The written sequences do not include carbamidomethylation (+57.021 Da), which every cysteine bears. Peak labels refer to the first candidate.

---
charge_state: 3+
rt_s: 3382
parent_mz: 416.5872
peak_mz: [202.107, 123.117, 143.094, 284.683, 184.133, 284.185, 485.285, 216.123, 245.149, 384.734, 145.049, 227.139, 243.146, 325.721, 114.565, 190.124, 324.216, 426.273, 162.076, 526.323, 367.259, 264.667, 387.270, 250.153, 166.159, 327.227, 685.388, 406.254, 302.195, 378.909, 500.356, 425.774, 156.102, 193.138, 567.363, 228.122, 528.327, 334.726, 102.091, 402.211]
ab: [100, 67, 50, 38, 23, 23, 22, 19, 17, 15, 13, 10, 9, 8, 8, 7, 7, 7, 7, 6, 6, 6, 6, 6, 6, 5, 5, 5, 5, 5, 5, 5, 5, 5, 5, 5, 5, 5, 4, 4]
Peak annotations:
387.270: y3
500.356: y4
Potential peptides:
* [+26.0157]-HKDIDILIVR: doubtful

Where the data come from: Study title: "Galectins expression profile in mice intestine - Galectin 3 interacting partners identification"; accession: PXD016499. The sample analysed here came from Mus musculus. The proteins underwent trypsin digestion. Peptide fragmentation: HCD.